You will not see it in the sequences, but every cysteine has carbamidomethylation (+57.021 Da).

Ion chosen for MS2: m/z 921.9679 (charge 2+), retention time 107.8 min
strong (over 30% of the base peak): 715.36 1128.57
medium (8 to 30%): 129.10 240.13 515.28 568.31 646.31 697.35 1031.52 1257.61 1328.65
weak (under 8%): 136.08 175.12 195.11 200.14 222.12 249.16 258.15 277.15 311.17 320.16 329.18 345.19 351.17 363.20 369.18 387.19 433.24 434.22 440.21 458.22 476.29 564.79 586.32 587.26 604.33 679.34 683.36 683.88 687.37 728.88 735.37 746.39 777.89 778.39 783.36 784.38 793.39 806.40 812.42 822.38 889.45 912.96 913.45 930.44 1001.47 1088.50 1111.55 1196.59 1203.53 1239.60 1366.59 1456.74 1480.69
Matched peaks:
1128.57  y_10
715.36  b_6
1257.61  y_11
1328.65  y_12
568.31  b_5-H2O
240.13  b_2-H2O
515.28  b_4
697.35  b_6-H2O
1031.52  y_9
458.22  int(EEKA)
564.79  y_10²⁺
200.14  int(KA)
586.32  b_5
387.19  b_3
913.45  parent-NH3²⁺
258.15  b_2
806.40  y_7
369.18  b_3-H2O
329.18  int(EKA)
175.12  y_1
1111.55  y_10-NH3
912.96  parent-H2O²⁺
1456.74  y_13
687.37  a_6
1239.60  b_11
195.11  int(PP)
728.88  y_13²⁺
735.37  y_6
311.17  int(EKA-H2O)
604.33  y_5
812.42  b_7
Ranked matches:
1. KEEKAEPPQAMNALMR - confident
Modified residues: none | Chemical formula: C77H131N23O25S2 | Calculated monoisotopic mass: 1841.9128 Da | Mass error: +4.6 ppm | Bonds covered: 10 of 15 | Precursor neutral mass: 1841.921 Da | Order not fixed by the main ion series: K1-E2, P8-Q9, N12-M15

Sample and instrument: The biological material was derived from Homo sapiens. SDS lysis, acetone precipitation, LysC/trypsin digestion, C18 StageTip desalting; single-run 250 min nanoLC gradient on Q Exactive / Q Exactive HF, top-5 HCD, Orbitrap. Enzyme used for proteolysis: trypsin. Precursors were fragmented using HCD.